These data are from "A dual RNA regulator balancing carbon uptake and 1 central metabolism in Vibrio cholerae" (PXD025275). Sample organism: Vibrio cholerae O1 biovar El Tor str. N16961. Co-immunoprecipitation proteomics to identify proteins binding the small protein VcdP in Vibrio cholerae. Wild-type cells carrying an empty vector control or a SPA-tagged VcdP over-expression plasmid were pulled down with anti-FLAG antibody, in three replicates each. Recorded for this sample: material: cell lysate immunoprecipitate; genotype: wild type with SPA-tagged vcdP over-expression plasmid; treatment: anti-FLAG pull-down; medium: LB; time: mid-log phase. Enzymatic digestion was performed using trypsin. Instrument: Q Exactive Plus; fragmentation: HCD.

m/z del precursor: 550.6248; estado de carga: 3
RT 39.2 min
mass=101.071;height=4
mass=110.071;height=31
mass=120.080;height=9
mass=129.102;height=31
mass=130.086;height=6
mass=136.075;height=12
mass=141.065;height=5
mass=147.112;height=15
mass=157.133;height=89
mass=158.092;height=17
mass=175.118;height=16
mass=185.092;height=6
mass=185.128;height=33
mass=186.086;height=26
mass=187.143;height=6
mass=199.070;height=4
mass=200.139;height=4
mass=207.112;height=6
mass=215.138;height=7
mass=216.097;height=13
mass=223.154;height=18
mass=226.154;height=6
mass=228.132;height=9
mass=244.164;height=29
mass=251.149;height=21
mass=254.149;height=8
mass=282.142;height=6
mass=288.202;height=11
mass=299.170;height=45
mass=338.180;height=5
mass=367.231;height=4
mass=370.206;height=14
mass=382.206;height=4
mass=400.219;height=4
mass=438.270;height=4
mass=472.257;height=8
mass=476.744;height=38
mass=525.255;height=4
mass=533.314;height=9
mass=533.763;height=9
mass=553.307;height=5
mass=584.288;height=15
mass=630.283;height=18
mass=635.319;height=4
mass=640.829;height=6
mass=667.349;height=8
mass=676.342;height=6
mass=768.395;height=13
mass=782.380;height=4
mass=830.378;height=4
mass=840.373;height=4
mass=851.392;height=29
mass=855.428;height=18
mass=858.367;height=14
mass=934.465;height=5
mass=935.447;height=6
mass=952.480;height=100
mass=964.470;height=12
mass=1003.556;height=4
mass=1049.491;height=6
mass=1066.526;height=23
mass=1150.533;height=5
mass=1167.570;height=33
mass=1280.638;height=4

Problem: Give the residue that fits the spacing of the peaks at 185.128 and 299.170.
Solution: The spacing comes out at 114.042. That corresponds to asparagine (N), residue mass 114.043.

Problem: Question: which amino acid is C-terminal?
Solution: R (arginine).

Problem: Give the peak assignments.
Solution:
ion	m/z
imm. Y	136.075
a2	157.133
y1-NH3	158.092
y1	175.118
PS internal	185.092
b2	185.128
NA internal	186.086
IT-CO internal	187.143
LN-CO internal	200.139
IT internal	215.138
TN internal	216.097
LN internal	228.132
b3-NH3	282.142
b3	299.170
b4	370.206
NAIT internal	400.219
y8^2+	476.744
y9-NH3^2+	525.255
y9^2+	533.763
y4	553.307
y10^2+	584.288
y11^2+	640.829
y5	667.349
y6	768.395
y7	855.428
y8-H2O	934.465
y8-NH3	935.447
y8	952.480
y9-NH3	1049.491
y9	1066.526
y10-NH3	1150.533
y10	1167.570

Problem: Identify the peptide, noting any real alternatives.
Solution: ALNAITNPSTNSYKR (99%)

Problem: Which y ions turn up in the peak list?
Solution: y1, y4, y5, y6, y7, y8, y9, y10 and y11.

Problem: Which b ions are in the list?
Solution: b2, b3 and b4.

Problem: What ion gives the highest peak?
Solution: m/z 952.480 = y8; the last 8 residues (PSTNSYKR), charge 1+.